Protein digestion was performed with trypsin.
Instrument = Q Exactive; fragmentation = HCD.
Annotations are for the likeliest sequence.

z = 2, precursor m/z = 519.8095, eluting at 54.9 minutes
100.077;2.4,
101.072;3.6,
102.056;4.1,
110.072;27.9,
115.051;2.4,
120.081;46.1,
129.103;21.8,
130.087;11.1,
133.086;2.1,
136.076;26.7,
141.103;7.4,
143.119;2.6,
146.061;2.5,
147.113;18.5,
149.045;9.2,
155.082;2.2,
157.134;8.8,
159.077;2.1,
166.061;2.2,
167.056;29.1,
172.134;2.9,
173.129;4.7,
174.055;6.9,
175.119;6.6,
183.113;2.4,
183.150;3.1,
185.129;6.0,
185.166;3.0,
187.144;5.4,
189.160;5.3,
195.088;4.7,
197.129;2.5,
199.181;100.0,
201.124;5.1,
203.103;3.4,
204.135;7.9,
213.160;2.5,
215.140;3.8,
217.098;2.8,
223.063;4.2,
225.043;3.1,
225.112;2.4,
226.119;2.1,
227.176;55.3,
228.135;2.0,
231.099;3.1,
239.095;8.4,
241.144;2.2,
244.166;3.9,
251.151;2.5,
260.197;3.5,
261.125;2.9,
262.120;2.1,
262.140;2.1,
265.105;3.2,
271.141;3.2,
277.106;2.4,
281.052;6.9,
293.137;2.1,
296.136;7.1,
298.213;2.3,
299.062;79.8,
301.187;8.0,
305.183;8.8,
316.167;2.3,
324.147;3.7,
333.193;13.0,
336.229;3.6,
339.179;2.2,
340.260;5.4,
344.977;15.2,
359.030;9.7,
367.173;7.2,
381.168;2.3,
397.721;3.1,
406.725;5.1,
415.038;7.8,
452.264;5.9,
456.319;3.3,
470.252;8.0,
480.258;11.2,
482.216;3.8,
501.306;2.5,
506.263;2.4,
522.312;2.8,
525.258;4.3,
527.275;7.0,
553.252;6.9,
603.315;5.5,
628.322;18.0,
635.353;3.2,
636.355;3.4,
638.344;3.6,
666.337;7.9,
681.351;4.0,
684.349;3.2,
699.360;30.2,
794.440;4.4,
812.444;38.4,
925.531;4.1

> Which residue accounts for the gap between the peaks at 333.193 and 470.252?
Measured gap 137.059 versus residue mass 137.059: a match to histidine (H).

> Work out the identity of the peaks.
147.113 [y1] | 333.193 [y2] | 470.252 [y3] | 527.275 [y4] | 628.322 [y5] | 699.360 [y6] | 812.444 [y7] | 406.725 [y7++] | 925.531 [y8] | 227.176 [b2] | 340.260 [b3] | 129.103 [y1-H2O] | 130.087 [y1-NH3] | 316.167 [y2-NH3] | 681.351 [y6-H2O] | 794.440 [y7-H2O] | 397.721 [y7-H2O++] | 199.181 [a2] | 296.136 [int(TGH)] | 298.213 [int(LLA)] | 367.173 [int(ATGH)] | 381.168 [int(GHW)] | 482.216 [int(TGHW)] | 110.072 [imm H]

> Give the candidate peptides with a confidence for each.
LLLATGHWK - 99%

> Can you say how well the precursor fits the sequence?
The m/z calculates to 519.8084, so the error is +2.2 ppm.